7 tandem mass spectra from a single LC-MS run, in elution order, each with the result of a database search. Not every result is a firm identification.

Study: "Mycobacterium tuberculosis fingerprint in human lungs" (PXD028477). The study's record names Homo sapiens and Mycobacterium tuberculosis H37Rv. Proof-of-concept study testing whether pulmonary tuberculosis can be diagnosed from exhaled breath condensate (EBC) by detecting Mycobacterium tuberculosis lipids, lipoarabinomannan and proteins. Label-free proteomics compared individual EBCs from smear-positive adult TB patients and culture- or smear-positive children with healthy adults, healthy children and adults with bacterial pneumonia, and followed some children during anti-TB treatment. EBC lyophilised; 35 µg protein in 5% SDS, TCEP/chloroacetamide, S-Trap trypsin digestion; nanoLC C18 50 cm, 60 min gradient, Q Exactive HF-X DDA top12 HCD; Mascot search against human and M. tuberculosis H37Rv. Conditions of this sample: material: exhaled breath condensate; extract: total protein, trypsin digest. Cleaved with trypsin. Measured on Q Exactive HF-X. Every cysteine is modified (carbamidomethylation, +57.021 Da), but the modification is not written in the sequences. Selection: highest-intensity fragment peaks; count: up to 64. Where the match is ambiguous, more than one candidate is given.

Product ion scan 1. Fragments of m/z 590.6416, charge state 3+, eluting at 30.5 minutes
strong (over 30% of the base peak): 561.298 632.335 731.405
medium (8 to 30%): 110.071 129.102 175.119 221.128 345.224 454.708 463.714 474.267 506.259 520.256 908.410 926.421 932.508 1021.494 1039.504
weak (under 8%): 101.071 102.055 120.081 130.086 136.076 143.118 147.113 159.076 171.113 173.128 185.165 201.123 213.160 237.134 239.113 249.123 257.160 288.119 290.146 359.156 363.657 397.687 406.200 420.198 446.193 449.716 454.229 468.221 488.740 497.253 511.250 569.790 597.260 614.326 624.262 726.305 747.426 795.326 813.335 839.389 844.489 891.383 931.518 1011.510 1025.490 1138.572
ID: SKDHEELSLVASEAVR
Confidence: confident, 99%
Modifications: none
Precursor mass error: +4.2 ppm
Bond coverage: 11 of 15
Peak labels: Imm-E 102.055, Imm-H 110.071, internal-VA-CO 143.118, internal-AS 159.076, internal-VA 171.113, internal-LS-CO 173.128, y1+ 175.119, internal-LV-CO 185.165, internal-LS 201.123, internal-LV 213.160, y2-NH3+ 257.160, internal-ASE 288.119, y3+ 345.224, internal-ASEA 359.156, b6++ 363.657, b7++ 420.198, b8-H2O++ 454.708, b8++ 463.714, b4+ 468.221, y4+ 474.267, b9-H2O++ 511.250, b9++ 520.256, y5+ 561.298, b10++ 569.790, b5+ 597.260, y6-H2O+ 614.326, y6+ 632.335, b6+ 726.305, y7+ 731.405, b7+ 839.389, y8+ 844.489, b8-H2O+ 908.410, b8+ 926.421, y9+ 931.518, a9+ 1011.510, b9-H2O+ 1021.494, b9+ 1039.504, b10+ 1138.572

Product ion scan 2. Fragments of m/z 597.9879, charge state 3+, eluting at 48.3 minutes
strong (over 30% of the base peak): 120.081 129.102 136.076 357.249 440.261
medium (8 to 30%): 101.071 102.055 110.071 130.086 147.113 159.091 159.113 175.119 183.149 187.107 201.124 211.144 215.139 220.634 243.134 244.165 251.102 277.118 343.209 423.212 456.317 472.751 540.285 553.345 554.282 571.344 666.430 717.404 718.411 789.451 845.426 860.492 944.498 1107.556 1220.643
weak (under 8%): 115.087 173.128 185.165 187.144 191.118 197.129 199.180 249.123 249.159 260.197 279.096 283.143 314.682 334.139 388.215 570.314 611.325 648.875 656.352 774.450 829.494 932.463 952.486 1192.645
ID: KHNLYFEAAFDVPLK
Confidence: confident, 99%
Modifications: none
Precursor mass error: +3.5 ppm
Bond coverage: 9 of 14
Peak labels: Imm-E 102.055, Imm-H 110.071, Imm-F 120.081, y1-H2O+ 129.102, y1-NH3+ 130.086, Imm-Y 136.076, y1+ 147.113, internal-PL-CO 183.149, internal-VP 197.129, internal-PL 211.144, internal-FE-CO 249.123, y2+ 260.197, internal-FE 277.118, internal-AFD 334.139, y3+ 357.249, y4+ 456.317, y5+ 571.344, b5+ 656.352, y6+ 718.411, y7+ 789.451, y8+ 860.492, b7+ 932.463

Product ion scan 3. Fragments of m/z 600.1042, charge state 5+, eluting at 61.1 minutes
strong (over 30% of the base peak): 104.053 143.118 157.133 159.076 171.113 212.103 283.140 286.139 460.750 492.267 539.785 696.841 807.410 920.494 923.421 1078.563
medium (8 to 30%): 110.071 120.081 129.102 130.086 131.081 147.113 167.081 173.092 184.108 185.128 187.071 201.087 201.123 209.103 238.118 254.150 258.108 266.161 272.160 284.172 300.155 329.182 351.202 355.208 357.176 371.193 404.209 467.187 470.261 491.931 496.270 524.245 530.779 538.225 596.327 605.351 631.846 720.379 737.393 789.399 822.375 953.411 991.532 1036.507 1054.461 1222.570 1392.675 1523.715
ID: VADALTNAVAHVDDMPNALSALSDLHAHK
Confidence: confident, 99%
Modifications: none
Precursor mass error: +0.8 ppm
Bond coverage: 18 of 28
Peak labels: Imm-M 104.053, Imm-H 110.071, y1-H2O+ 129.102, y1-NH3+ 130.086, internal-SA-CO 131.081, a2+ 143.118, y1+ 147.113, internal-AL-CO 157.133, internal-SA 159.076, b2+ 171.113, internal-PN-CO 184.108, internal-AL 185.128, internal-AD 187.071, internal-LS 201.123, internal-AH 209.103, internal-PN 212.103, internal-ALS-H2O 254.150, internal-ADA 258.108, y2-H2O+ 266.161, internal-ALS 272.160, internal-PNA 283.140, y2+ 284.172, b3+ 286.139, internal-DAL 300.155, a4+ 329.182, y3+ 355.208, b4+ 357.176, internal-ADAL 371.193, y7++ 404.209, y8++ 460.750, internal-HVDD 467.187, b5+ 470.261, y14+++ 491.931, y4+ 492.267, y9++ 496.270, y10-H2O++ 530.779, y10++ 539.785, y11++ 596.327, y5+ 605.351, y12++ 631.846, b14++ 696.841, y6+ 720.379, y14++ 737.393, y7-H2O+ 789.399, y7+ 807.410, y8+ 920.494, y9+ 991.532, y10+ 1078.563, b14+ 1392.675, b15+ 1523.715

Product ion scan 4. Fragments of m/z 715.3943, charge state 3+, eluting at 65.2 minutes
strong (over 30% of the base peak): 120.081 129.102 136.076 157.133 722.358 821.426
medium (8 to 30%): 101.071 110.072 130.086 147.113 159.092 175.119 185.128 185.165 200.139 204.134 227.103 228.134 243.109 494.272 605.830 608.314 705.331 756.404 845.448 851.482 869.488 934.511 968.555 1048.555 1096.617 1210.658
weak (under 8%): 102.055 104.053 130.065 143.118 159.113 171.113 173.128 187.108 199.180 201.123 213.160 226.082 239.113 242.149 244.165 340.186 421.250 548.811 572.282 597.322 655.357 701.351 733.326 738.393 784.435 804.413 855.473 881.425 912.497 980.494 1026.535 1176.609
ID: LAGYLHTLVQNLVNNGYVR
Confidence: confident, 99%
Modifications: none
Precursor mass error: +3.4 ppm
Bond coverage: 13 of 18
Peak labels: Imm-Q 101.071, Imm-H 110.072, Imm-Y 136.076, a2+ 157.133, y1+ 175.119, b2+ 185.128, internal-LV-CO 185.165, internal-VQ-CO 200.139, internal-LV 213.160, internal-VQ 228.134, internal-HT 239.113, b3+ 242.149, internal-QN 243.109, y4+ 494.272, b10++ 548.811, b11-NH3++ 597.322, b11++ 605.830, y5+ 608.314, b6+ 655.357, y6-NH3+ 705.331, y6+ 722.358, b7-H2O+ 738.393, b7+ 756.404, y7+ 821.426, b8-H2O+ 851.482, b8+ 869.488, y8+ 934.511, b9+ 968.555, y9+ 1048.555, b10+ 1096.617, y10+ 1176.609, b11+ 1210.658

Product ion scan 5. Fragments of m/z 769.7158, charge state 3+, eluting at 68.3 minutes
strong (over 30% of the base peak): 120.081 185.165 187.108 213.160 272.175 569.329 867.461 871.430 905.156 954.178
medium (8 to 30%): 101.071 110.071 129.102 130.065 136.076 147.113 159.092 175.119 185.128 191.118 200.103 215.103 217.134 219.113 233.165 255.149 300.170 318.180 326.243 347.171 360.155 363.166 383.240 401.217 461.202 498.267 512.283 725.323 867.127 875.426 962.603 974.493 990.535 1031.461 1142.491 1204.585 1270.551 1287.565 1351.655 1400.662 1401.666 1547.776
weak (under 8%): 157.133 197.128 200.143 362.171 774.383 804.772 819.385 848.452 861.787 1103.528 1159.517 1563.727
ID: WLTPFDPVFTEVDTFHLDK
Confidence: confident, 99%
Modifications: none
Precursor mass error: -0.2 ppm
Bond coverage: 10 of 18
Peak labels: Imm-H 110.071, Imm-F 120.081, y1-H2O+ 129.102, y1+ 147.113, Imm-W 159.092, a2+ 272.175, b2+ 300.170, internal-PFD 360.155, b3+ 401.217, internal-TPFD 461.202, b4+ 498.267, y4+ 512.283, y13++ 774.383, y7+ 875.426, y8+ 974.493, y9+ 1103.528, b10+ 1204.585, y11+ 1351.655, y13+ 1547.776

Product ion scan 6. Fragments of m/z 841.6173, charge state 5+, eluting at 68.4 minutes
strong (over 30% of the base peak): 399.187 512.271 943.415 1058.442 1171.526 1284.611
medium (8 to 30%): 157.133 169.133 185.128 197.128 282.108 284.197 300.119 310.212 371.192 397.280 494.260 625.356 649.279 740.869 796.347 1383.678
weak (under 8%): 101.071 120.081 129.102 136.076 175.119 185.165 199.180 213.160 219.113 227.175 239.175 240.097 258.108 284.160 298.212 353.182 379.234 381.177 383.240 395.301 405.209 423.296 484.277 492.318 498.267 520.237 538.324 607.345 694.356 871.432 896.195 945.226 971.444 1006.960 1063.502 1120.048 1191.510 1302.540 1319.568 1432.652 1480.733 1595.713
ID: unassigned

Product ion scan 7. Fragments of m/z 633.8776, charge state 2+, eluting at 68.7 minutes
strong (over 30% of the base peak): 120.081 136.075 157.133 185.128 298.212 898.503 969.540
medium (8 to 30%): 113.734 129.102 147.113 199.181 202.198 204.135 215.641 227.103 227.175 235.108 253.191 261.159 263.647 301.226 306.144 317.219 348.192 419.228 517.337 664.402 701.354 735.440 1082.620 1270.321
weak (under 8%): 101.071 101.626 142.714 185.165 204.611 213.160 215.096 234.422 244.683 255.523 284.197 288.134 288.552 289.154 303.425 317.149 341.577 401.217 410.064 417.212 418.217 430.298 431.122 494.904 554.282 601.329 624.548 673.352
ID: ALLAYAFSLLGK
Confidence: confident, 99%
Modifications: none
Precursor mass error: +1.8 ppm
Bond coverage: 10 of 11
Peak labels: Imm-F 120.081, y1-H2O+ 129.102, Imm-Y 136.075, y1+ 147.113, a2+ 157.133, b2+ 185.128, internal-LL-CO 199.181, y2+ 204.135, internal-LL 227.175, internal-AY 235.108, internal-LLG 284.197, b3+ 298.212, internal-AYA 306.144, y3+ 317.219, internal-LAY 348.192, internal-LAYA 419.228, y4+ 430.298, y5+ 517.337, y6+ 664.402, y7+ 735.440, y8+ 898.503, y9+ 969.540, y10+ 1082.620